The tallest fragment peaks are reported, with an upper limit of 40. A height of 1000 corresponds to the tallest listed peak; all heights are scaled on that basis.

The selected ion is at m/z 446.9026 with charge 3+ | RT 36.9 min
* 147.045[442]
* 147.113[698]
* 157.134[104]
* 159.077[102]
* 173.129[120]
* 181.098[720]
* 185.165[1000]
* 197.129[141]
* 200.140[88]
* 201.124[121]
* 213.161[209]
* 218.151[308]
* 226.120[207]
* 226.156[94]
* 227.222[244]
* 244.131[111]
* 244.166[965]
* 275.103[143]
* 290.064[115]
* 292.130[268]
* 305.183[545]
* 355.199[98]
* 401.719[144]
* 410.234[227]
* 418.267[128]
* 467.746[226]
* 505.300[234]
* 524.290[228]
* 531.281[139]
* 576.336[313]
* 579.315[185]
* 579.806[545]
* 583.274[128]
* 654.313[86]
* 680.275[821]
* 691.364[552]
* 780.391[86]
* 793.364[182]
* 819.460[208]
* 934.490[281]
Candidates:
  YQLDKDASISAK: 70%
  YQLDKDASLSAK: 30%
Neutral mass: 1337.686 Da
Peaks accounted for, taking the likeliest candidate:
y1: 147.113
y7: 691.364
y11-NH3^2: 579.806
y3: 305.183
y6: 576.336
y2: 218.151
y9: 934.490
b2: 292.130
y5: 505.300
y10^2: 524.290
y8^2: 410.234
y9^2: 467.746
y8: 819.460
y11-H2O^2: 579.315
y8-NH3^2: 401.719
b2-NH3: 275.103
y4: 418.267
y2-NH3: 201.124
internal DK: 244.131
internal AS: 159.077
y2-H2O: 200.140

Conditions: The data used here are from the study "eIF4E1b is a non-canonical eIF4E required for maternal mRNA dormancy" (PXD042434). This one is from Danio rerio. Protein cleavage by trypsin. Ions fragmented via HCD.